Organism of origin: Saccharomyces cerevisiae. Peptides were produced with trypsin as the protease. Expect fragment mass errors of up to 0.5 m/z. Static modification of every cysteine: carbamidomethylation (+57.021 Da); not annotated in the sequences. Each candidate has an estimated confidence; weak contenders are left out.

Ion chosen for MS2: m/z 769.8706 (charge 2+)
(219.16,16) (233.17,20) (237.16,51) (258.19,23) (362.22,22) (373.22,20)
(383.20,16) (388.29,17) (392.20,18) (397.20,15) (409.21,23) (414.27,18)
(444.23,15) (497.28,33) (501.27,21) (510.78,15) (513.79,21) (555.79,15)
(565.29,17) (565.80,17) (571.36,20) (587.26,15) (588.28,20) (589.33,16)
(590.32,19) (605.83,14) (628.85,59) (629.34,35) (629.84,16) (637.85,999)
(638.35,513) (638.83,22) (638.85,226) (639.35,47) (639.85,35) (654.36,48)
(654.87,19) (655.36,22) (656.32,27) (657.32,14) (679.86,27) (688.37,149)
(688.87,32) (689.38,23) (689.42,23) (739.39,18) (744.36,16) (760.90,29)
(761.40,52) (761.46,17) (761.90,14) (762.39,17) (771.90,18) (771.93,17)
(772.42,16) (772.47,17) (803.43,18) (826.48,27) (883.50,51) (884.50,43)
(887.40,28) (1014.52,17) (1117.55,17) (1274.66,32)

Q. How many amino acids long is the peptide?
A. 13 residues long.

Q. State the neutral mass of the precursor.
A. By the relation M = (m/z − 1.00728) × 2, M is 1537.727 Da.

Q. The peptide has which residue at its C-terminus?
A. Lysine, written K.

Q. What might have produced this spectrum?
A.
#1 YTPYMGHTEALQK (confidence 0.99)

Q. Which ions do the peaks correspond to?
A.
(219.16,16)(none) (233.17,20)(none) (237.16,51)(a2) (258.19,23)(y2-NH3) (362.22,22)(b3) (373.22,20)(none)
(383.20,16)(none) (388.29,17)(y3) (392.20,18)(none) (397.20,15)(none) (409.21,23)(none) (414.27,18)(none)
(444.23,15)(none) (497.28,33)(a4) (501.27,21)(none) (510.78,15)(none) (513.79,21)(none) (555.79,15)(none)
(565.29,17)(none) (565.80,17)(none) (571.36,20)(y5-NH3) (587.26,15)(none) (588.28,20)(y5) (589.33,16)(none)
(590.32,19)(none) (605.83,14)(none) (628.85,59)(y11-H2O++) (629.34,35)(none) (629.84,16)(none) (637.85,999)(y11++)
(638.35,513)(none) (638.83,22)(none) (638.85,226)(none) (639.35,47)(none) (639.85,35)(none) (654.36,48)(none)
(654.87,19)(none) (655.36,22)(none) (656.32,27)(b5) (657.32,14)(b5 isotope) (679.86,27)(none) (688.37,149)(y12++)
(688.87,32)(none) (689.38,23)(none) (689.42,23)(none) (739.39,18)(none) (744.36,16)(none) (760.90,29)(precursor-H2O++)
(761.40,52)(none) (761.46,17)(none) (761.90,14)(none) (762.39,17)(none) (771.90,18)(none) (771.93,17)(none)
(772.42,16)(none) (772.47,17)(none) (803.43,18)(none) (826.48,27)(y7) (883.50,51)(y8) (884.50,43)(none)
(887.40,28)(none) (1014.52,17)(none) (1117.55,17)(none) (1274.66,32)(y11)

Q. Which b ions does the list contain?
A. b3 and b5.

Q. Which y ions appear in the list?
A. y3, y5, y7, y8, y11 and y12.

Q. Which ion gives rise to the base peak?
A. Assignment for m/z 637.85: y11++, i.e. the last 11 residues (PYMGHTEALQK), charge 2+.

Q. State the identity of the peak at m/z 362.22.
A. The identity of the m/z 362.22 peak is b3: the first 3 residues (YTP), charge 1+.